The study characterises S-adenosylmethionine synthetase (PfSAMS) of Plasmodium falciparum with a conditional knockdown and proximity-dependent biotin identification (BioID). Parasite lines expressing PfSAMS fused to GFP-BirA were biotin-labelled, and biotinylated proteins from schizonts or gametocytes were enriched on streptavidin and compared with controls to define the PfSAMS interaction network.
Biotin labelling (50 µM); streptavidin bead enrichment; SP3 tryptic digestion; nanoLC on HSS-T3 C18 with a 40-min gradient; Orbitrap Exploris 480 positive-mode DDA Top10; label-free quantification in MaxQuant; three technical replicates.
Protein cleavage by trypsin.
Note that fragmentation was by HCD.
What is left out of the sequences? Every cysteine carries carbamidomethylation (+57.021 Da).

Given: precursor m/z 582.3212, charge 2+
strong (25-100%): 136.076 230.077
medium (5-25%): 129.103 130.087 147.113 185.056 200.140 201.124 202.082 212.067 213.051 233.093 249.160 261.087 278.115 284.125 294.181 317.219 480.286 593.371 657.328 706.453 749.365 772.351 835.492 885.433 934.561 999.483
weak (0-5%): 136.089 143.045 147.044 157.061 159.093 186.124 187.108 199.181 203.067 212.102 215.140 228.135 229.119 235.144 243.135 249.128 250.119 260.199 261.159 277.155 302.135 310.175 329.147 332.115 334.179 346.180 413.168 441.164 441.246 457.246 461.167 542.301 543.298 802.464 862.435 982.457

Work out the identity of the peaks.
| m/z | ion |
|---|---|
| 147.113 | y1 +K |
| 260.199 | y2 +I |
| 317.219 | y3 +G |
| 480.286 | y4 +Y |
| 593.371 | y5 +L |
| 706.453 | y6 +L |
| 835.492 | y7 +E |
| 934.561 | y8 +V |
| 230.077 | b2 +DN |
| 329.147 | b3 +V |
| 129.103 | y1-H2O |
| 130.087 | y1-NH3 |
| 212.067 | b2-H2O |
| 213.051 | b2-NH3 |
| 441.164 | b4-NH3 |
| 202.082 | a2 |
| 201.124 | internal VE-CO |
| 215.140 | internal EL-CO |
| 229.119 | internal VE |
| 243.135 | internal EL |
| 249.160 | internal LY-CO |
| 277.155 | internal LY |
| 334.179 | internal LYG |
| 136.076 | imm Y |

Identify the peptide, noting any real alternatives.
DNVELLYGIK (confidence 99%)
Further peaks fit a co-eluting peptide: YNIDDTFFK, 2+, precursor 581.78. Ions: b2 278.115, y2 294.181, y4 542.301, y5 657.328, y6 772.351, y7 885.433, y8 999.483